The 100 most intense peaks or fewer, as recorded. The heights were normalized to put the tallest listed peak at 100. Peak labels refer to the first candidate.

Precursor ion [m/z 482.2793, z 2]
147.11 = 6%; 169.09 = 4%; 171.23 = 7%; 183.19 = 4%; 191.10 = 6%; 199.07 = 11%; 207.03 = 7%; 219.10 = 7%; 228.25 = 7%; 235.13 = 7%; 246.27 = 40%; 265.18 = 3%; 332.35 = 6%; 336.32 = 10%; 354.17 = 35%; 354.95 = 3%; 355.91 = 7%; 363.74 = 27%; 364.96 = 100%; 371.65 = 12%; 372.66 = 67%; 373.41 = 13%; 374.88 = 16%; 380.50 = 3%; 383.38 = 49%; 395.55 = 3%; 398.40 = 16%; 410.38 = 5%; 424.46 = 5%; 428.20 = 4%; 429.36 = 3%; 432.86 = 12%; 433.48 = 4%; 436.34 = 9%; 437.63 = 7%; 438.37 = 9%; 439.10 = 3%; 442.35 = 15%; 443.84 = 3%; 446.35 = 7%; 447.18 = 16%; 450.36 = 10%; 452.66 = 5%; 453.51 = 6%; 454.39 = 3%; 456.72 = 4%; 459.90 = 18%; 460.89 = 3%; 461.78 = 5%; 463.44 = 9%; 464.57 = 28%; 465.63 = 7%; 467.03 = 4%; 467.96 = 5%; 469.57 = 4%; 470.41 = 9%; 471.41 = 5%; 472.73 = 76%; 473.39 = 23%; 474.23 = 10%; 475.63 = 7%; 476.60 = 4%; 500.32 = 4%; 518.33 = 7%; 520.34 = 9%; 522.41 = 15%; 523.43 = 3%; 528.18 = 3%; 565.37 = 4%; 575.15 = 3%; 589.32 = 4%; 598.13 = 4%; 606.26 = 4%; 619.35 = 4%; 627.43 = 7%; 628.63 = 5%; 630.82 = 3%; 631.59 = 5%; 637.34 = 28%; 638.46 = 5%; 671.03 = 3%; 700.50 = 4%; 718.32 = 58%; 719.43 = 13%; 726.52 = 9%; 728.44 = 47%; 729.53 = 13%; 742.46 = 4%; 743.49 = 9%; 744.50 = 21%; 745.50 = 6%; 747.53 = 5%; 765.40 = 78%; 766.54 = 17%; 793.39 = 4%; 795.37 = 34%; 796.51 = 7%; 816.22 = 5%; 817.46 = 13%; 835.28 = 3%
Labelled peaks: 147.11 -> y1, 171.23 -> a2, 199.07 -> b2, 246.27 -> y2, 383.38 -> y6++, 432.86 -> y7++, 442.35 -> b4, 473.39 -> precursor-H2O++, 522.41 -> y4, 523.43 -> y4 13C, 589.32 -> b5, 619.35 -> y5-H2O, 637.34 -> y5, 638.46 -> y5 13C, 718.32 -> b6, 719.43 -> b6 13C, 765.40 -> y6, 766.54 -> y6 13C, 817.46 -> b7
First choice: VVKDFEVK
Confidence: 0.99
Could also be: none close
Elemental formula: C45H74N10O13 | Precursor mass error: +0.4 ppm | Observed mass: 962.544 Da | Residues the ladder does not order: none

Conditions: Species listed for the study: Bathymodiolus thermophilus and Bathymodiolus azoricus. Experimental condition: material: gill tissue. The digest was prepared with trypsin. Fragment masses are of low resolution, good to about 0.5 m/z.